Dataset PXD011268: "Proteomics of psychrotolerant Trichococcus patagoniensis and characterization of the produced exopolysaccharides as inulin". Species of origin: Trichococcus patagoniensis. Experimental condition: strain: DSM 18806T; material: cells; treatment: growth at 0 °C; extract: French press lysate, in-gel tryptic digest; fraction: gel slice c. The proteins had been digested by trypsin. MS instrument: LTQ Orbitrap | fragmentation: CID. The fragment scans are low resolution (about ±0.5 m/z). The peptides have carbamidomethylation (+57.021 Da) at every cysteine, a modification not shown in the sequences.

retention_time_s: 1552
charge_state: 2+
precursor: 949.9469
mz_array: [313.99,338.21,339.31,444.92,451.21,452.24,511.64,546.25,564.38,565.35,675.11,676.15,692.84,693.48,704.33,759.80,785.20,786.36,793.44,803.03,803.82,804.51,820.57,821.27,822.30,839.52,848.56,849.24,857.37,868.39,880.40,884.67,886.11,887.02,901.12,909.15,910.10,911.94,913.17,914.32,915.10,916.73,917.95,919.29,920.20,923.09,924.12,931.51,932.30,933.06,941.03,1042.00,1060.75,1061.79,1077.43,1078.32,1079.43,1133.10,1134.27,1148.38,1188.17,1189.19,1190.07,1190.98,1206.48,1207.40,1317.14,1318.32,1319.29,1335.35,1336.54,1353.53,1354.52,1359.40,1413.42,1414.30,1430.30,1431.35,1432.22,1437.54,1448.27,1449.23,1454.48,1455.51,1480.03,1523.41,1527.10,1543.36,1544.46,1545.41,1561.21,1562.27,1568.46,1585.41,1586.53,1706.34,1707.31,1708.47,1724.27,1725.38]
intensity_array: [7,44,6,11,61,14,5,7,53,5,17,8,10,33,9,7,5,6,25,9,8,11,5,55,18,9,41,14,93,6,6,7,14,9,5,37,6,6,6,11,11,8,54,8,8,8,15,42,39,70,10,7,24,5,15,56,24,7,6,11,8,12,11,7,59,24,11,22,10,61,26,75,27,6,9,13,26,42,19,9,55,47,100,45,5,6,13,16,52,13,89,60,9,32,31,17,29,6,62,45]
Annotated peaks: 338.21: y2, 451.21: y3, 564.38: y4, 693.48: y5, 1206.48: y9, 1353.53: y10, 1454.48: y11, 1585.41: y12, 793.44: y12^2, 857.37: y13^2, 914.32: y14^2, 313.99: b3, 444.92: b4, 1335.35: b11, 1448.27: b12, 1437.54: y11-NH3, 675.11: b6-H2O, 1189.19: b10-NH3, 1318.32: b11-NH3, 821.27: y6 or b7, 1078.32: y8 or b9, 941.03: precursor-H2O^2, 452.24: y3 M+1, 565.35: y4 M+1, 1190.07: b10-NH3 M+1, 1207.40: y9 M+1, 1319.29: b11-NH3 M+1, 1336.54: b11 M+1, 1354.52: y10 M+1, 1449.23: b12 M+1, 1455.51: y11 M+1, 1586.53: y12 M+1
Ranking: {"ANQMTM[Oxidation]QQEQELLYR": 0.99}
Modified residues: oxidation on M6 | Chemical formula: C78H127N23O28S2 | Precursor mass error: +6.8 ppm | Backbone bonds with an ion: 10 of 14 | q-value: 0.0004 | Protein: Aspartokinase (C8U37_105124, A0A2T5IN30) | Location: 354-368 | Organism: Trichococcus patagoniensis | Precursor neutral mass: 1897.879 Da